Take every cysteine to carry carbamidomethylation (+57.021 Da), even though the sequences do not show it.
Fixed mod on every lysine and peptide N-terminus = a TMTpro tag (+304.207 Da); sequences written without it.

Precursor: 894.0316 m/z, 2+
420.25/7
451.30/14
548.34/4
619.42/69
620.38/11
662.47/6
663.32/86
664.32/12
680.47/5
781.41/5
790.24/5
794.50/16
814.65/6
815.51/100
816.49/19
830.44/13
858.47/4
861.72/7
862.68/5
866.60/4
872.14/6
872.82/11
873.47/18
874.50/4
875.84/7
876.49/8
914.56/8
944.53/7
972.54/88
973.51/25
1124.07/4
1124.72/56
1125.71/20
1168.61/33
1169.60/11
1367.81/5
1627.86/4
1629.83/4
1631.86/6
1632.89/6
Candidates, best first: {"DQDPLVPVPAK": "99%"}
Mods: only the fixed ones
Formula: C69[13C]14H137N15[15N]4O23
Theoretical neutral mass: 1786.0486 Da
Backbone bonds with an ion: 7 of 10
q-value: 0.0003
Protein match: Microtubule-associated protein 6 (MAP6, Q96JE9)
Location: 759-769
Neutral mass: 1786.049 Da
Residues whose order the peaks leave open: P4-L5, P7-V8, P9-A10
Identified fragments: y1 +K = 451.30, y3 +PA = 619.42, y5 +PV = 815.51, y6 +V = 914.56, y8 +PL = 1124.72, y10 +QD = 1367.81, b1 +D = 420.25, b2 +Q = 548.34, b3 +D = 663.32, b5 +PL = 873.47, b6 +V = 972.54, b8 +PV = 1168.61, a6 = 944.53, b3 isotope = 664.32, y5 isotope = 816.49, b5 isotope = 874.50, b6 isotope = 973.51, y8 isotope = 1125.71, b8 isotope = 1169.60

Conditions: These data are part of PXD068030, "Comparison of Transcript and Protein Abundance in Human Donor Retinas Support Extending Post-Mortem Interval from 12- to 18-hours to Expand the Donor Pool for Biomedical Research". Species of origin: Homo sapiens. The study tested whether extending the post-mortem interval from 12 to 18 hours changes transcript and protein abundance in human donor retinas. Paired eyes from 7 donors were used: the right eye retina was preserved at 12 hours and the left eye at 18 hours. Proteins were measured by TMTpro 16-plex quantitative proteomics, with all samples in one multiplex split into high-pH fractions. Sample conditions: material: retina (macular punch inferior to fovea); mixed in multiplex: post-mortem interval 12 h and 18 h, 7 donors; fraction: high pH fraction 23% acetonitrile. Enzyme: trypsin. How were the spectra acquired? On Orbitrap Eclipse, using CID. Fragment masses are of low resolution, good to about 0.5 m/z.